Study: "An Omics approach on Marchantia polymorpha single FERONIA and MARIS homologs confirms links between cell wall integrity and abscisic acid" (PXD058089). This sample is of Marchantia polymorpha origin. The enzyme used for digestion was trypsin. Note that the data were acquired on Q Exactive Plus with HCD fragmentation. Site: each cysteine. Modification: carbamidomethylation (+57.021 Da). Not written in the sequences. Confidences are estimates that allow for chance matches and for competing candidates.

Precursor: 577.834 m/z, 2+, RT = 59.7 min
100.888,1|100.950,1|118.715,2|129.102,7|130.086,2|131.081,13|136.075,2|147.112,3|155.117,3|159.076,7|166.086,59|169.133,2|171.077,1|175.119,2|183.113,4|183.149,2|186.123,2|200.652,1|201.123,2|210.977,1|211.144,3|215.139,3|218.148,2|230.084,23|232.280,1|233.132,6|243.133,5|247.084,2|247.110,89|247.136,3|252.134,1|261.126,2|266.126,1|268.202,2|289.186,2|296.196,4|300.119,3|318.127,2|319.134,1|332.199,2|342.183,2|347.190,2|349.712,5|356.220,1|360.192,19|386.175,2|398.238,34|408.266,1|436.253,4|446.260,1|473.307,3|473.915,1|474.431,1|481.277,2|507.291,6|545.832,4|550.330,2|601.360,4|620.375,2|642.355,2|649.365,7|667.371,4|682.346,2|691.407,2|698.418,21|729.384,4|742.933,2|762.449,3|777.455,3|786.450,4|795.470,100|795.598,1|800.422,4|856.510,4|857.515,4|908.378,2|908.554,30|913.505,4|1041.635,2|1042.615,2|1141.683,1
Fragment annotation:
147.112,y1
218.148,y2
289.186,y3
473.307,y5
601.360,y7
698.418,y8
349.712,y8^2+
795.470,y9
398.238,y9^2+
908.554,y10
247.110,b2
360.192,b3
129.102,y1-H2O
130.086,y1-NH3
201.123,y2-NH3
183.113,b2-CH4SO
296.196,b3-CH4SO
342.183,b3-H2O
332.199,a3
545.832,precursor-CH4SO^2+
183.149,int(LP-CO)
211.144,int(LP)
233.132,int(M[+15.9949]L-CO)
252.134,int(PPG)
261.126,int(M[+15.9949]L)
436.253,int(PPGAI)
481.277,int(PGAIAA)
507.291,int(PPGAIA)
Proposed peptide: VM[+15.9949]LPPGAIAAAK
Confidence: 99%
Formula: C52H91N13O14S | Intensity explained: 63% | Cleavages seen: 8 of 11 | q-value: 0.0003 | Protein: Aminotransferase class I/classII large domain-containing protein (AXG93_4689s1670, A0A176WKI5) | Residues: 396-407 | Protein's organism: Marchantia polymorpha